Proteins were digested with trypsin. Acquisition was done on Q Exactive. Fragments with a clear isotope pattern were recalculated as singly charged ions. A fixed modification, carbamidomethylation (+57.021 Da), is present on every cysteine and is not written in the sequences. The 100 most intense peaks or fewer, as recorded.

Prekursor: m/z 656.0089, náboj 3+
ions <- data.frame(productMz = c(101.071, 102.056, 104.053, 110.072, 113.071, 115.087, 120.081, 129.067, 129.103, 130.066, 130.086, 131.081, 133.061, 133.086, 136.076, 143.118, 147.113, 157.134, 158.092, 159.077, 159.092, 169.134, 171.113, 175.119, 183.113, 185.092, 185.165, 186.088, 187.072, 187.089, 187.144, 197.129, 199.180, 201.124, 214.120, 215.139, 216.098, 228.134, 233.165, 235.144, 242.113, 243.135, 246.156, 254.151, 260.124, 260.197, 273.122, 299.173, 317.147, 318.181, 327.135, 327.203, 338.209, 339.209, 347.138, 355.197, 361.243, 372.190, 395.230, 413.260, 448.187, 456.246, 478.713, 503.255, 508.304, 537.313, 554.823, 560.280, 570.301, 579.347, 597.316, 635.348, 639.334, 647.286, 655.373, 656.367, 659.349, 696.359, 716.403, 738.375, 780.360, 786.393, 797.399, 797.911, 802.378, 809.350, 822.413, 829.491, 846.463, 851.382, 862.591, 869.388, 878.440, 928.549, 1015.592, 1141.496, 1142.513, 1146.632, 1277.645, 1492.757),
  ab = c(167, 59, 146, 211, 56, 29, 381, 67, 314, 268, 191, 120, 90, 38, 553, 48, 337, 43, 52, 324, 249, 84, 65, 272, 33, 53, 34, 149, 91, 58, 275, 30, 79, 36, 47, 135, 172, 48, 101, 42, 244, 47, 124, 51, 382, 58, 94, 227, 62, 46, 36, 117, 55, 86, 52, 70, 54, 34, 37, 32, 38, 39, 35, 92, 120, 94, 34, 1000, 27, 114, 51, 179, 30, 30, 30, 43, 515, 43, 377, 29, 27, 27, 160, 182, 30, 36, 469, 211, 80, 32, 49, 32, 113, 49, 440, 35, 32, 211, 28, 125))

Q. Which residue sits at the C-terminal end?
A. K, lysine.

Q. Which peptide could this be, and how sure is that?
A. TGTLTTNMMSVLHAFTLK - 99%

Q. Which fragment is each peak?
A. y1 147.113 | y2 260.197 | y3 361.243 | y4 508.304 | y5 579.347 | y6 716.403 | y7 829.491 | y8 928.549 | y9 1015.592 | y10 1146.632 | y11 1277.645 | y11 2+ 639.334 | y12 2+ 696.359 | y13 1492.757 | y14 2+ 797.399 | b2 159.077 | b3 260.124 | y1-H2O 129.103 | y1-NH3 130.086 | y13-NH3 2+ 738.375 | b3-H2O 242.113 | b4-H2O 355.197 | b5-H2O 456.246 | b8-H2O 802.378 | a2 131.081 | internal-TTN 317.147 | internal-TNM 347.138 | internal-TTNM 448.187 | immonium M 104.053 | immonium H 110.072 | immonium F 120.081

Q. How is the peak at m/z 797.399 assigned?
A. The peak at m/z 797.399 is assigned to y14 2+, which represents the last 14 residues (TTNMMSVLHAFTLK), charge 2+.

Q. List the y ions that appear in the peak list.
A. y1, y2, y3, y4, y5, y6, y7, y8, y9, y10, y11, y12, y13 and y14.

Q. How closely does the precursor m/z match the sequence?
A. The error is -0.8 ppm relative to the theoretical m/z of 656.0094.